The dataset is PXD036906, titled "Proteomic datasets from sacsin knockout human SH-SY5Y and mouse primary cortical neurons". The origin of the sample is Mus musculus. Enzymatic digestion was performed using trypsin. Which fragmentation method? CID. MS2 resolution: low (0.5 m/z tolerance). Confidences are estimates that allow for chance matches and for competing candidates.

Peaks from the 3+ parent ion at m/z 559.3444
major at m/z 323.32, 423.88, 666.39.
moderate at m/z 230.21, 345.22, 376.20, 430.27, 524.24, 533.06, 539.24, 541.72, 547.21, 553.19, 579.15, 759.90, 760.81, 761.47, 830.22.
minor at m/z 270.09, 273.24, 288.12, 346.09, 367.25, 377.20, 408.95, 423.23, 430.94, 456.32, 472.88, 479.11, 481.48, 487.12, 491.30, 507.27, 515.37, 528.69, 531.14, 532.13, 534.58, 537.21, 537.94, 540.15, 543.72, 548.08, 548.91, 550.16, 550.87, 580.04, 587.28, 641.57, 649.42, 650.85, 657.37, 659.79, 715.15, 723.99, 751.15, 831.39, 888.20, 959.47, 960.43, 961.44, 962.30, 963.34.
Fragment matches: y1 +K[TMT6plex] 376.20 | y3++ +LK[TMT6plex] 423.88 | y4++ +D 481.48 | y7++ +QLE 666.39 | b1 +[TMT6plex]-D 345.22 | b5 830.22 | b7++ +LK[TMT6plex] 650.85 | y1 isotope 377.20 | b5 isotope 831.39
First choice: [TMT6plex]-DQLEDLK[TMT6plex]K[TMT6plex]
Estimated confidence: 70%
Runners-up: [TMT6plex]-DPSSVDIK[TMT6plex]K[TMT6plex] 15%
Different peptides fit this precursor.
Neutral mass: 1675.011 Da